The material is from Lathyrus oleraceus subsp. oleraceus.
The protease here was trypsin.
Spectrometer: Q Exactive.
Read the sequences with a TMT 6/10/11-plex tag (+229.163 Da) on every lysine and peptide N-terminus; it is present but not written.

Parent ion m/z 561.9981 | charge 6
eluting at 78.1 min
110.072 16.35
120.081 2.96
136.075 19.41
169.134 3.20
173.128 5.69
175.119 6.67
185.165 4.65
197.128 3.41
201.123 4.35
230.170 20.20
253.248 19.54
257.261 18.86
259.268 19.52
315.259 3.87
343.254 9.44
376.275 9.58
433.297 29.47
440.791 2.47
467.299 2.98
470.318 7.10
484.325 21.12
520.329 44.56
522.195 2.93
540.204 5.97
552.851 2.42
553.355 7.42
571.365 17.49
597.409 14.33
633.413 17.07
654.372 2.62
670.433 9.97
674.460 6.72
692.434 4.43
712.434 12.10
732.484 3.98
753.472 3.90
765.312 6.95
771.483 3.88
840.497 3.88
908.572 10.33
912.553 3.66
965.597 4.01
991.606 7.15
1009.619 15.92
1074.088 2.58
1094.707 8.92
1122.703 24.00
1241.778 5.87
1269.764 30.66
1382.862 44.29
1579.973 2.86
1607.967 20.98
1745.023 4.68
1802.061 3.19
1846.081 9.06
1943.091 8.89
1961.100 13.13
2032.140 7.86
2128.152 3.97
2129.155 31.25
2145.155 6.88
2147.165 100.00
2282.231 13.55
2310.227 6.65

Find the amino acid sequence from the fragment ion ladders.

Neutral precursor mass: 3365.945 Da, from m/z 561.9981 at charge 6+.

y ladder (C-terminus first), start = water + proton (19.018):
y1 376.275: +357.257 = K(+229.16)
y2 433.297: +57.022 = G
y3 520.329: +87.032 = S
y4 633.413: +113.084 = L/I
y5 732.484: +99.071 = V
Intact peptide (MH+) less the final y ion: 2634.47 = a gap, left open

The b ladder begins at 1.007 (a proton) and is read from the N-terminus:
b2 674.460: +673.453 = a gap consistent with K(+229.16) + S, after taking off the terminal +229.16
b4 908.572: +234.112 = a gap consistent with A + Y, or F + S, or H + P
b5 1009.619: +101.047 = T
b6 1122.703: +113.084 = L/I
b7 1269.764: +147.061 = F
b8 1382.862: +113.098 = L/I
b10 1607.967: +225.105 = a gap consistent with P + Q
b11 1745.023: +137.056 = H
b12 1846.081: +101.058 = T
b13 1961.100: +115.019 = D
b14 2032.140: +71.040 = A
b15 2147.165: +115.025 = D
b16 2310.227: +163.062 = Y

The complement of y 732.484 lies 325.25 from b 2310.227: a gap, left open

Putting the steps together: <gap 673.453><gap 234.112>TLFL<gap 225.105>HTDADY<gap 325.25>VLSGK. This is not a full sequence. L is written for L/I.

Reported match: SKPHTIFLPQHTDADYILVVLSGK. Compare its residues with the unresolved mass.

673.453: [TMT6plex]-SK[TMT6plex], 673.453 by calculation
234.112: PH, 234.112 by calculation
225.105: PQ, 225.111 by calculation
325.25: ILV, 325.237 by calculation
Its calculated mass is 3365.932 Da, and the precursor gives 3365.945.

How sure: very strong, 99%
Marked peaks: 110.072 is Imm-H; 120.081 is Imm-F; 136.075 is Imm-Y; 173.128 is int(LS-CO); 201.123 is int(LS); 230.170 is intact tag; 376.275 is y1; 433.297 is y2; 520.329 is y3; 552.851 is b6-H2O++; 633.413 is y4; 654.372 is b13+++; 674.460 is b2; 732.484 is y5; 908.572 is b4; 991.606 is b5-H2O; 1009.619 is b5; 1074.088 is b15++; 1094.707 is a6; 1122.703 is b6; 1241.778 is a7; 1269.764 is b7; 1382.862 is b8; 1579.973 is a10; 1607.967 is b10; 1745.023 is b11; 1846.081 is b12; 1943.091 is b13-H2O; 1961.100 is b13; 2032.140 is b14; 2129.155 is b15-H2O; 2147.165 is b15; 2282.231 is a16; 2310.227 is b16